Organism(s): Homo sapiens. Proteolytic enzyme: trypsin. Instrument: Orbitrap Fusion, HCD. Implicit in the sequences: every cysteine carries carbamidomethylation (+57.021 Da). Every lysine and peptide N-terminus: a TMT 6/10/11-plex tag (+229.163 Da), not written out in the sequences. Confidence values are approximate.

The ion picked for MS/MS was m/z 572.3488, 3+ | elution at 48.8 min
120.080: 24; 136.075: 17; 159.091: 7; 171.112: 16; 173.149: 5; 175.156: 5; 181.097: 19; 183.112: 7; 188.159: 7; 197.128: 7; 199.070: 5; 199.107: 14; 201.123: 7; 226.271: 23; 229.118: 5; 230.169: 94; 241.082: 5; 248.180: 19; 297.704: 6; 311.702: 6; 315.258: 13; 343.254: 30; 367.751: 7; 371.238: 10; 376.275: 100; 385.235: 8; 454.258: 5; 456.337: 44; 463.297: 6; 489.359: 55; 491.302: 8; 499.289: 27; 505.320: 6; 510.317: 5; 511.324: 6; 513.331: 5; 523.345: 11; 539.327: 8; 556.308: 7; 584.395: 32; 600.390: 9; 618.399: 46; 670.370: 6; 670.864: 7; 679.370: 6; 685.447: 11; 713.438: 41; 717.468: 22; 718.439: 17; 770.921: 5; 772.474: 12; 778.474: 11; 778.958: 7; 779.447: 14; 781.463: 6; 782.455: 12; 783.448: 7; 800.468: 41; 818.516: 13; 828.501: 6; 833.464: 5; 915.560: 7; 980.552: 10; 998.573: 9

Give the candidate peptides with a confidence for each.
LIQESPTVELK (confident, 99%)

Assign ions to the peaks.
y1 376.275 | y2 489.359 | y3 618.399 | y4 717.468 | y5 818.516 | b1 343.254 | b2 456.337 | b3 584.395 | b4 713.438 | b5 800.468 | b7 998.573 | y3-H2O 600.390 | b5-H2O 782.455 | b5-NH3 783.448 | b7-H2O 980.552 | a1 315.258 | a4 685.447 | a5 772.474 | int PT-CO 171.112 | int PT-H2O 181.097 | int TV-H2O 183.112 | int PT 199.107 | int TV 201.123 | int VE 229.118 | intact tag 230.169

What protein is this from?
Centrosomal protein of 57 kDa (CEP57, Q86XR8), residues 384 to 394.

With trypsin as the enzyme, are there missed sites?
It has none.

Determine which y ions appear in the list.
y1, y2, y3, y4 and y5.